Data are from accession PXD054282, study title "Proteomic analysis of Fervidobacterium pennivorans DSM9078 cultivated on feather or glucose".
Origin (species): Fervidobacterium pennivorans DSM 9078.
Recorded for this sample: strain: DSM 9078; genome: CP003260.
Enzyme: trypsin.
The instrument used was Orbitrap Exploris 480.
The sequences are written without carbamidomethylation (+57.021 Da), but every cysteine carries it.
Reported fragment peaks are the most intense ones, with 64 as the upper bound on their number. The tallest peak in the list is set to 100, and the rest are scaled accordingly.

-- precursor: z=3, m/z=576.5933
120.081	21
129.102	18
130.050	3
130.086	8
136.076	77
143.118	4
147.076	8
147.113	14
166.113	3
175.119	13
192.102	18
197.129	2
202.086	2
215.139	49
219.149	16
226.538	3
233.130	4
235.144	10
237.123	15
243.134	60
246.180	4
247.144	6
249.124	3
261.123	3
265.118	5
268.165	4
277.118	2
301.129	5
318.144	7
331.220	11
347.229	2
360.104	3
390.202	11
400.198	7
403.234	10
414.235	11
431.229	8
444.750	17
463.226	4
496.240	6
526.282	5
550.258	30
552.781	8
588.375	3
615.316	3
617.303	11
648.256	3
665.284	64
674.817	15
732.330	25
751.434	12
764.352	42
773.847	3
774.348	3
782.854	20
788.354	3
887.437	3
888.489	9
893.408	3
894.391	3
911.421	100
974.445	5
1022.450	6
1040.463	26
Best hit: YTDDELGCQLSDRR (99%)
Calculated monoisotopic mass: 1726.7581 Da | Precursor mass error: +0.0 ppm | Share of listed intensity explained: 25% | Cleavages seen: 8 of 13 | Protein: Peroxiredoxin (Ferpe_0299, H9UA97) | Location: 227-240 | Termini: one end was not made by the enzyme
Peak labels: 136.076 [imm. Y] | 166.113 [y2^2] | 175.119 [y1] | 237.123 [a2] | 265.118 [b2] | 331.220 [y2] | 360.104 [DDE internal] | 496.240 [y8^2] | 552.781 [y9^2] | 617.303 [y10^2] | 674.817 [y11^2] | 732.330 [y12^2] | 773.847 [y13-H2O^2] | 774.348 [y13-NH3^2] | 782.854 [y13^2] | 974.445 [y8-NH3]